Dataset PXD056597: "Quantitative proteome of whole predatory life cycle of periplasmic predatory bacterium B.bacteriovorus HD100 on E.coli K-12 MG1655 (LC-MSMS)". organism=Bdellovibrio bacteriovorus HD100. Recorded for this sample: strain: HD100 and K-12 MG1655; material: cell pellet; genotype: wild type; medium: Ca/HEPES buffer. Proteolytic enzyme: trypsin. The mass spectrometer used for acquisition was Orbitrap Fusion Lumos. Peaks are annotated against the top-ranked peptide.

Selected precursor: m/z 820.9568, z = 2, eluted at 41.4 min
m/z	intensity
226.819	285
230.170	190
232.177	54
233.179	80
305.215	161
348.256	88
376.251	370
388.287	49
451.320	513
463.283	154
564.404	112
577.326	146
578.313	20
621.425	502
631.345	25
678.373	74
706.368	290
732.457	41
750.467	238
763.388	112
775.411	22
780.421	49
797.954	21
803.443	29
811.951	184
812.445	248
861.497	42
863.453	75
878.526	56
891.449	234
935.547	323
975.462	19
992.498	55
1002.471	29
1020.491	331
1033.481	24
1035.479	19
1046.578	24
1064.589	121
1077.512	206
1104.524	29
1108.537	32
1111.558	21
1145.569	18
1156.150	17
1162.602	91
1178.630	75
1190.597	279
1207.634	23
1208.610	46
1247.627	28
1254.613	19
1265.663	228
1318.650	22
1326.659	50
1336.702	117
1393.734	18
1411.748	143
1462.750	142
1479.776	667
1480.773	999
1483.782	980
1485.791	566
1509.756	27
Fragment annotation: 451.32 is y1, 564.40 is y2, 621.43 is y3, 750.47 is y4, 878.53 is y5, 935.55 is y6, 1064.59 is y7, 1178.63 is y8, 1265.66 is y9, 376.25 is b1, 463.28 is b2, 577.33 is b3, 706.37 is b4, 763.39 is b5, 891.45 is b6, 1020.49 is b7, 1077.51 is b8, 1190.60 is b9, 732.46 is y4-H2O, 861.50 is y5-NH3, 1046.58 is y7-H2O, 1002.47 is b7-H2O, 348.26 is a1, 678.37 is a4, 863.45 is a6, 992.50 is a7, 1162.60 is a9, 811.95 is p-H2O²⁺, 812.45 is p-NH3²⁺, 305.22 is tag ion
Likeliest peptide: [TMTpro]-ASNEGQEGLK[TMTpro] [0.99]
Elemental formula: C57[13C]14H119N15[15N]4O24
Calculated mass: 1639.9026 Da
Error: -2.2 ppm
Intensity explained: 53%
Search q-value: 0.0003
Source protein: Enoyl-CoA hydratase/isomerase family protein (Bd3579, Q6MHG6)
Taxon: Bdellovibrio bacteriovorus
Precursor neutral mass: 1639.899 Da